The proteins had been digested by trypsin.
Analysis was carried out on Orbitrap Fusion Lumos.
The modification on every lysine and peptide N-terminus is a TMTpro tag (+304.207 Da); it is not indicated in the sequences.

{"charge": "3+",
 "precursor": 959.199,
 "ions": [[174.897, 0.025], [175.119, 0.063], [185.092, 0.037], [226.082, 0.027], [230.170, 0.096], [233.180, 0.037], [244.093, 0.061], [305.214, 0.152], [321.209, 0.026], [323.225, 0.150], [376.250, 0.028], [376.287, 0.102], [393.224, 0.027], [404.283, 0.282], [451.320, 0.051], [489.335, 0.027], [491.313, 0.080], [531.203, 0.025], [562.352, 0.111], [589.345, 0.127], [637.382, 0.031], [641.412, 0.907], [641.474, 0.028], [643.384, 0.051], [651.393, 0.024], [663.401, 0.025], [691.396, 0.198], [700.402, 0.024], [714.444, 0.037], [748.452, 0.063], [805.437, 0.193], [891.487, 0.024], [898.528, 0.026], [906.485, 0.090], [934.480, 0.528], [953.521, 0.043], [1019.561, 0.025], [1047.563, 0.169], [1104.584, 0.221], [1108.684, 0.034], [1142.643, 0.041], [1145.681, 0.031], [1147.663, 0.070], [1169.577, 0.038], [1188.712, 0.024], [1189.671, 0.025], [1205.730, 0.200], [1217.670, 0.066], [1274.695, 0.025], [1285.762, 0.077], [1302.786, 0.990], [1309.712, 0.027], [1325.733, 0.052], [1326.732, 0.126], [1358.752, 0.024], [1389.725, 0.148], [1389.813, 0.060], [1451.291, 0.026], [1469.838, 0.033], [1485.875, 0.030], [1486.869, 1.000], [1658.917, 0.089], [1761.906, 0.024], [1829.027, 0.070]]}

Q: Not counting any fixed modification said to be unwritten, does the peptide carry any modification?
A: Modifications to report: none.

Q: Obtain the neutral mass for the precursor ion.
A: Neutral mass = 3 × (m/z − 1.00728) = 2874.575 Da.

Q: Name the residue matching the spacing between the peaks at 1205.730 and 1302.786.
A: The spacing comes out at 97.056. That corresponds to proline (P), residue mass 97.053.

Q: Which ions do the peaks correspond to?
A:
m/z 175.119: y1
m/z 393.224: y3
m/z 589.345: y5
m/z 1108.684: y7
m/z 1205.730: y8
m/z 1302.786: y9
m/z 1389.813: y10
m/z 1486.869: y11
m/z 1658.917: y13
m/z 1829.027: y15
m/z 404.283: b1
m/z 491.313: b2
m/z 562.352: b3
m/z 691.396: b4
m/z 805.437: b5
m/z 934.480: b6
m/z 1047.563: b7
m/z 1104.584: b8
m/z 1217.670: b9
m/z 1274.695: b10
m/z 1389.725: b11
m/z 1188.712: y8-NH3
m/z 1285.762: y9-NH3
m/z 643.384: y9-NH3²⁺
m/z 1469.838: y11-NH3
m/z 376.287: a1
m/z 663.401: a4
m/z 906.485: a6
m/z 1189.671: a9
m/z 953.521: prec-NH3³⁺
m/z 185.092: internal PS
m/z 226.082: internal EN-H2O
m/z 244.093: internal EN
m/z 714.444: internal PPSK
m/z 898.528: internal PSPPSK
m/z 305.214: tag ion

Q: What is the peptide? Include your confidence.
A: VSAENEIGIGDPSPPSKPVFAR (confidence 99%)

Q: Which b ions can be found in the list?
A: b1, b2, b3, b4, b5, b6, b7, b8, b9, b10 and b11.